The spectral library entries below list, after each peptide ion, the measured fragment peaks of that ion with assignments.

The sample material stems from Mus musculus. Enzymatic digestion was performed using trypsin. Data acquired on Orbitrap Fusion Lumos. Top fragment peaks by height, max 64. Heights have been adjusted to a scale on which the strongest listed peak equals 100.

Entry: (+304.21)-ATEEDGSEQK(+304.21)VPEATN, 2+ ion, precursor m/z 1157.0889
138.055 6
139.674 5
152.312 5
158.929 5
172.336 5
173.909 5
198.804 5
199.107 11
212.957 6
227.102 14
230.170 39
234.108 7 y2
298.139 33 internal-PEA
305.214 59 cleaved tag
310.323 7
348.257 13 a1
376.251 50 b1
388.288 41
399.186 8 internal-PEAT
423.512 8
477.299 17 b2
513.229 9 y5-H2O
531.241 40 y5
532.379 13
606.342 30 b3
707.403 9
735.386 19 b4
740.437 8
833.938 10
834.465 14
850.411 51 b5
883.458 9 b11-NH3^2+
891.970 44 b11^2+
924.551 9
933.532 14
940.999 8
976.456 9 b7-H2O
994.466 12 b7
1091.568 15
1093.593 25
1114.083 8
1123.501 23 b8
1139.716 11
1224.574 9
1251.567 31 b9
1269.595 19
1380.634 8
1413.317 8
1512.768 7
1523.740 13
1525.744 10
1527.733 11
1528.752 26
1581.844 7
1598.805 13
1622.800 8
1624.806 9
1655.872 22 a10
1683.870 84 b10
1755.942 49
1782.934 8 b11
1783.937 100
2010.032 29
2297.143 22
Confidence: 99%

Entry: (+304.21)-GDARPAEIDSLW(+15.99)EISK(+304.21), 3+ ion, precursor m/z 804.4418
110.071 18
175.087 17
175.119 18
179.170 8
230.170 53
233.180 17
286.119 14
298.140 17 internal-PAE
305.215 36 cleaved tag
314.114 27
323.225 12
383.235 10
388.289 17
427.198 8
451.321 62 y1
477.263 91 b2
522.357 8
534.356 8
538.353 93 y2
619.374 8
651.436 54 y3
687.376 31 b4-NH3
704.399 12 b4
753.390 34
760.527 12
780.480 27 y4
798.773 15 p-NH3^3+
866.946 10
867.447 23
925.518 12
964.542 45 y5-H2O
972.500 9
982.554 12 y5
984.510 10 b7-NH3
1001.531 10 b7
1069.518 12
1072.523 11
1074.530 9
1091.071 8
1149.657 10
1156.589 11
1182.663 10 y7
1229.646 100 b9
1284.630 9
1316.677 40 b10
1401.766 51 a11
1429.756 17 b11
1429.781 10
1457.735 10
1601.738 10
1605.757 8
1607.876 29
1608.015 16
1631.839 24 b12
1732.887 10 a13
1760.881 53 b13
1762.906 11
1775.923 15
1777.896 12
1874.957 11
1936.055 45
2236.154 9
2239.173 19
2251.172 31
Confidence: 90%

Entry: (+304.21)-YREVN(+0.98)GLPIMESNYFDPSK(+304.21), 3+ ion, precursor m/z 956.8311
120.080 3 immonium F
136.075 8 immonium Y
183.149 5 internal-LP-CO
202.082 3 internal-SN
211.143 6 internal-LP
230.169 7
233.180 4
250.118 3
261.089 4 internal-ME
305.213 7 cleaved tag
342.183 2 internal-PIM
377.213 2 b3^2+
388.287 4
412.752 3
430.182 3
435.753 6
448.268 2
451.319 20 y1
471.226 4 internal-PIME
474.267 3
538.351 16 y2
548.333 2
617.392 4 y3-H2O
634.402 3
635.403 100 y3
726.407 2
736.393 4 b3-NH3
750.429 15 y4
753.419 3 b3
806.381 3
810.392 4
824.493 5 a4
852.491 3 b4
870.499 5
882.952 2
895.530 2
897.497 10 y5
950.488 4 b5-NH3
964.480 2
967.514 70 b5
1007.504 3 b6-NH3
1024.535 6 b6
1060.562 3 y6
1109.623 14 a7
1120.595 3 b7-NH3
1137.619 21 b7
1174.609 3 y7
1234.673 10 b8
1319.762 9 a9
1347.149 2
1347.757 17 b9
1358.178 2
1450.801 3 a10
1478.793 8 b10
1579.838 2 a11
1580.837 4 a11 isotope
1607.836 12 b11
1677.860 6
1694.874 6 b12
1791.906 6
1808.916 7 b13
1810.919 2
1944.977 3
2235.069 3
Confidence: 99%

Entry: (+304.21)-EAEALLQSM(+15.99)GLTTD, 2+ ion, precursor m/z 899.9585
110.071 6
175.119 4
185.092 6 internal-TT-H2O
198.087 4
200.037 3
203.102 9 internal-TT
205.064 9 internal-M(+15.99)G
215.139 3 internal-LT
228.097 3
230.170 15
233.180 6
235.074 11 internal-SM(+15.99)
235.092 11 y2
242.150 7 internal-LQ
254.150 5 internal-GLT-H2O
272.160 9 internal-GLT
274.102 4
292.096 20 internal-SM(+15.99)G
300.119 9
305.214 13 cleaved tag
311.172 5
318.129 4 y3-H2O
318.147 5 internal-M(+15.99)GL
321.209 4
323.225 8
328.095 4
336.140 5 y3
345.123 4
346.105 4
353.190 6
355.197 3
377.185 7
402.144 4
420.155 5 internal-QSM(+15.99)G
420.241 10
434.256 17 b1
451.320 17
466.778 6
505.293 12 b2
533.239 3
533.326 6
606.341 6 a3
634.336 40 b3
677.381 6 a4
686.894 9
705.373 72 b4
712.377 3
763.381 3
780.464 4
790.459 4 a5
800.452 3 b5-H2O
818.457 100 b5
823.500 8
836.516 8
864.425 8
931.540 46 b6
948.568 5
1032.602 3
1034.529 4
1059.598 22 b7
1128.620 8 b8-H2O
1146.632 6 b8
1575.830 4
1735.955 4
Confidence: 99%